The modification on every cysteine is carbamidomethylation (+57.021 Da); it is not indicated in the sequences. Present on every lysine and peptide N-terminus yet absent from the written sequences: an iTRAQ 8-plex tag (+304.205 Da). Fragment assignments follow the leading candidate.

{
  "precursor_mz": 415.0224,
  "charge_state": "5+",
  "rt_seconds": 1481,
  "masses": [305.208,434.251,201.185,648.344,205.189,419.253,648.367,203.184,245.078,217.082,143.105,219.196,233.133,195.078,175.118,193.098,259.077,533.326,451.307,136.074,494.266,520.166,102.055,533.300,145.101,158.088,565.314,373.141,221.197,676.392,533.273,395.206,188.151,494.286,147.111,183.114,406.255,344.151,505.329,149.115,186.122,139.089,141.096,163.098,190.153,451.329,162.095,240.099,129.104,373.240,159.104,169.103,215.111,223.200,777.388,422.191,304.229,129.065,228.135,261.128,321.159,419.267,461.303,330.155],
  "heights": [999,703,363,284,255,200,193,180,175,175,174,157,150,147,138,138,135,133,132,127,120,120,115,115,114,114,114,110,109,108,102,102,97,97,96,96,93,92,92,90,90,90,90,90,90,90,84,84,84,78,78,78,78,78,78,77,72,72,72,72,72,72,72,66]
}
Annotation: 434.251 -> b1, 533.326 -> b2, 648.344 -> b3, 777.388 -> b4, 676.392 -> y3-NH3, 406.255 -> a1, 505.329 -> a2, 102.055 -> E immonium
Suggested sequence: EVDEQM(ox)LNVQNK, 90%
Modifications: oxidation on M6 | Molecular formula: C73[13C]14H147N23[15N]2O30S | Error: -5.8 ppm | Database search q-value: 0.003 | Neutral mass: 2070.076 Da

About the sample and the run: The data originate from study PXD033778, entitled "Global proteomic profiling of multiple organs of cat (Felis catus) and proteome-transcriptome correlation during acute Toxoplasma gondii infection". Sample from Felis catus. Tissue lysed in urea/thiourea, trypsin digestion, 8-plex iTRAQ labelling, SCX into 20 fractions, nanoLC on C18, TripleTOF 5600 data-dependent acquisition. Experimental condition: time: 7 days post-infection. Digested with trypsin. Mass spectrometer used: TripleTOF 5600.